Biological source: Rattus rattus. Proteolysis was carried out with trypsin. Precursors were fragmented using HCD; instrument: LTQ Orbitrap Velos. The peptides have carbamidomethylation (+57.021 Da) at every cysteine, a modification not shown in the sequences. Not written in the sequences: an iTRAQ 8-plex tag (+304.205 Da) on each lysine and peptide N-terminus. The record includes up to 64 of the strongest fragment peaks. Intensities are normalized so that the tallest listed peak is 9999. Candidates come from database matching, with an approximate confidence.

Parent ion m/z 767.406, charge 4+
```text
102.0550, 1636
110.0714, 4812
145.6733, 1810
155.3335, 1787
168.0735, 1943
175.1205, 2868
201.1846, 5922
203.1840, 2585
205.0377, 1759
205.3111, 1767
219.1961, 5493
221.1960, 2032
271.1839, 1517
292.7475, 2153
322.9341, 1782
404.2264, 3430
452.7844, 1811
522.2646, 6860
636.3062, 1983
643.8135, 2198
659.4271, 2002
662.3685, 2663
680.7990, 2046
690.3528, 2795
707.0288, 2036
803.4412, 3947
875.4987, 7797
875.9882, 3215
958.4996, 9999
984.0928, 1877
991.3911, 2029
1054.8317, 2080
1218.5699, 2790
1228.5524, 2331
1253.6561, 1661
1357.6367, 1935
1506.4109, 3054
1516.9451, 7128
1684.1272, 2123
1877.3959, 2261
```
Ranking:
- GCPALGDENVPVYKPQTLDTQR	high
Monoisotopic mass: 3065.6065 Da
Matched intensity: 39%
Backbone bonds with an ion: 8 of 21
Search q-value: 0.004
Order not shown by the fragments: G1-C2, P3-A4, G6-N9, P11-K14, P15-D19, T20-Q21
Matched peaks: 958.4996 y8+, 875.4987 y12++, 522.2646 b2+, 803.4412 b5+, 404.2264 y3+, 875.9882 y12++ isotope, 175.1205 y1+, 690.3528 b4+, 1218.5699 b9+, 662.3685 a4+, 102.0550 imm E